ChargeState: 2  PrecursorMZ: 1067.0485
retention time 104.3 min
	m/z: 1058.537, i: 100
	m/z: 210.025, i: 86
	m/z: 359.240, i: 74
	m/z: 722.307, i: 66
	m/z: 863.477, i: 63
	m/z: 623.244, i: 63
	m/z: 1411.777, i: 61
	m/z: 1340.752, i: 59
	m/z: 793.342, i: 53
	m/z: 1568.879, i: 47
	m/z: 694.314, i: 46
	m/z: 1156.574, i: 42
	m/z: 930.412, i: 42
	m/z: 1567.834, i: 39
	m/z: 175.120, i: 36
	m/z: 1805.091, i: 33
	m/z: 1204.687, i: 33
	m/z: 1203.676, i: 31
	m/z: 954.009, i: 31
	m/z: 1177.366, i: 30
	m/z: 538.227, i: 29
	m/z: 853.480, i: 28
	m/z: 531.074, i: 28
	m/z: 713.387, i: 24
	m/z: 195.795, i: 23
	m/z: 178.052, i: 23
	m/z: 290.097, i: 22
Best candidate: (pyro)-QDTTHGVAHLLNNKFDIAR - 0.99
Modified residues: cyclisation to pyroglutamate on the N-terminus
Elemental formula: C93H145N29O29
Matched intensity: 66%
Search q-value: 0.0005
Neutral mass: 2132.082 Da
Order taken from the database: Q1-D2, T3-G6, N13-D16, I17-A18
Fragment assignments:
ion	m/z
y1	175.120
y3	359.240
b6	623.244
a7	694.314
b7	722.307
b8	793.342
y7	863.477
b9	930.412
y17²⁺	954.009
p-NH3²⁺	1058.537
b11	1156.574
y10	1203.676
y10+i	1204.687
y11	1340.752
y12	1411.777

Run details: The study's record names Leishmania tarentolae and Trypanosoma cruzi cruzi. Proteins were subjected to digestion with trypsin. These spectra were measured on Q Exactive.